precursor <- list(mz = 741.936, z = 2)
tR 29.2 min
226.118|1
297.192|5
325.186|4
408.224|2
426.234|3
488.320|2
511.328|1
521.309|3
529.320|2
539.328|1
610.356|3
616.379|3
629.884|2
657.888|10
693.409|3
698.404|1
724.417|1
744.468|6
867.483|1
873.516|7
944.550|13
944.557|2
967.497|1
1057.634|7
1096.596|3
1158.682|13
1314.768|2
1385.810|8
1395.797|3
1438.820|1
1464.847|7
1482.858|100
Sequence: PAGVTLAEKQTLVR
ID confidence: confident
Alternative assignments: none
Mods: none
Monoisotopic mass: 1481.8566 Da
Share of listed intensity explained: 90%
Backbone bonds with an ion: 11 of 13
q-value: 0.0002
Protein: Periplasmic oligopeptide-binding protein OppA (oppA, P23843)
Position in protein: 30-43
Precursor neutral mass: 1481.857 Da
Cleavage: one end was not made by the enzyme
Order not shown by the fragments: L12-R14
Interpreted peaks: 226.118 is b_3, 297.192 is a_4, 325.186 is b_4, 408.224 is b_5-H2O, 426.234 is b_5, 488.320 is y_4, 521.309 is b_6-H2O, 529.320 is y_9 2+, 610.356 is b_7, 616.379 is y_5, 657.888 is y_12 2+, 693.409 is y_13 2+, 744.468 is y_6, 867.483 is b_9, 873.516 is y_7, 944.550 is y_8, 1057.634 is y_9, 1096.596 is b_11, 1158.682 is y_10, 1314.768 is y_12, 1385.810 is y_13, 1482.858 is precursor

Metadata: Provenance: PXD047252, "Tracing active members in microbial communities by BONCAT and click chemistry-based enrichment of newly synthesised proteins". Species listed for the study: Saccharomyces cerevisiae and Escherichia coli str. K-12 substr. W3110. Conditions of this sample: extract: newly synthesised protein eluate (amino acid-blocked streptavidin beads). Digestion enzyme: trypsin. The mass spectrometer used for acquisition was Bruker Daltonics timsTOF series.